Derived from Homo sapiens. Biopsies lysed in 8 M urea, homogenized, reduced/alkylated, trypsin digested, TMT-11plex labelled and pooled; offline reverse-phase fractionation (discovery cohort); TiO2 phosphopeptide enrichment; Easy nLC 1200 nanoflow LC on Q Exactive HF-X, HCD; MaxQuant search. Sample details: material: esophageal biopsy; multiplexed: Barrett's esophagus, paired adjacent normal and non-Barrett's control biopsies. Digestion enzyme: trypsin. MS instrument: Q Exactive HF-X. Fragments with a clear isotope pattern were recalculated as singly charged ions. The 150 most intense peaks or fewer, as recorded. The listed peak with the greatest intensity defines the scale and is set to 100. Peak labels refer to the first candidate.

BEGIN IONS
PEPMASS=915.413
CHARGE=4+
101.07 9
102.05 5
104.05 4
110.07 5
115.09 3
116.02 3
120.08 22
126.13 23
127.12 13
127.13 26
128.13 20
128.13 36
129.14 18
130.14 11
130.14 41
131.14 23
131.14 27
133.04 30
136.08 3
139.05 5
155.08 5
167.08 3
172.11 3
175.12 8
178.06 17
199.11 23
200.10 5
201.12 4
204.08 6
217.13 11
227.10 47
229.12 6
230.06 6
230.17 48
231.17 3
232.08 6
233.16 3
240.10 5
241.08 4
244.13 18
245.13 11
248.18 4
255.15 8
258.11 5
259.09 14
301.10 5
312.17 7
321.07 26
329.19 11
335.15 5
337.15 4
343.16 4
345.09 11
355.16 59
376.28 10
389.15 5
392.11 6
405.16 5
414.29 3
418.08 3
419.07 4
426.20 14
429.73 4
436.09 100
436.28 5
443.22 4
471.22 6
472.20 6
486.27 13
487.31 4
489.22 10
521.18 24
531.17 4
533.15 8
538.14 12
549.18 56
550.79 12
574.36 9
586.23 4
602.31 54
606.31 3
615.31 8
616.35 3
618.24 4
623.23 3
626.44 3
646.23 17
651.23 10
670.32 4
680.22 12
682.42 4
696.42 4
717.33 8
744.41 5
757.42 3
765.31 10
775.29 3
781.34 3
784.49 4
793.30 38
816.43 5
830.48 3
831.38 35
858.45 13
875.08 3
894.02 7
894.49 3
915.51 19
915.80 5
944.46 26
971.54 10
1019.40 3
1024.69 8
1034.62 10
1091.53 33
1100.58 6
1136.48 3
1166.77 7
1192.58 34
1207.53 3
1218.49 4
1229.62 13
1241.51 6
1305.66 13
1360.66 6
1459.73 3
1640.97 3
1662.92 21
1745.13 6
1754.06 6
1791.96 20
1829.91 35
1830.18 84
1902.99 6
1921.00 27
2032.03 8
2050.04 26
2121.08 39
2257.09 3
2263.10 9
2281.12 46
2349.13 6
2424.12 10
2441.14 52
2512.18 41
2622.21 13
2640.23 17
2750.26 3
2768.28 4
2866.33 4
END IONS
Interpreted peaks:
y1	175.12
y3	329.19
y4	489.22
y5	602.31
y6	717.33
y7	831.38
y8	944.46
y9	1091.53
y10	1192.58
y11	1305.66
y12	1662.92
y13	1791.96
y14	1921.00
y15	2050.04
y16	2121.08
y17	2281.12
y18	2441.14
y19	2512.18
y20	2640.23
y22	2866.33
b2	321.07
b3	436.09
b4	549.18
b5	646.23
b6	793.30
b8	1019.40
b10	1218.49
y2-NH3	255.15
y3-NH3	312.17
y4-NH3	472.20
y14-H2O	1902.99
y15-H2O	2032.03
y17-H2O	2263.10
y18-NH3	2424.12
y20-H2O	2622.21
b3-H2O	418.08
b4-H2O	531.17
b6-H2O	775.29
a1	133.04
a4	521.18
a5	618.24
a6	765.31
int(GP)	155.08
int(QA-CO)	172.11
int(PE-CO)	199.11
int(QA)	200.10
int(DL-CO)	201.12
int(AC[Carbamidomethyl]-CO)	204.08
int(PF-CO)	217.13
int(PE)	227.10
int(DL)	229.12
int(AC[Carbamidomethyl])	232.08
int(EQ-H2O)	240.10
int(EE-H2O)	241.08
int(PF)	245.13
int(EQ)	258.11
int(EE)	259.09
int(PEQ-H2O)	337.15
int(IND)	343.16
int(PEQ)	355.16
int(C[Carbamidomethyl]DL)	389.15
int(AC[Carbamidomethyl]C[Carbamidomethyl])	392.11
int(PEQA)	426.20
int(PFPE)	471.22
int(EK[TMT6plex])	487.31
int(PEQAC[Carbamidomethyl])	586.23
int(EEK[TMT6plex])	616.35
int(PFPEQA)	670.32
immonium Q	101.07
immonium E	102.05
immonium F	120.08
whole tag	230.17
reporter ion	126.13
reporter ion	127.12
reporter ion	127.13
reporter ion	128.13
reporter ion	128.13
reporter ion	129.14
reporter ion	130.14
reporter ion	130.14
reporter ion	131.14
reporter ion	131.14
whole tag iso1	231.17
Top candidate: C[Carbamidomethyl]C[Carbamidomethyl]DLPFPEQAC[Carbamidomethyl]C[Carbamidomethyl]AEEEK[TMT6plex]LTFINDLC[Carbamidomethyl]GPR (0.99)
Intensity explained: 74% | Bonds covered: 24 of 27 | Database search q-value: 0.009 | Taxon: Homo sapiens | Neutral mass: 3657.623 Da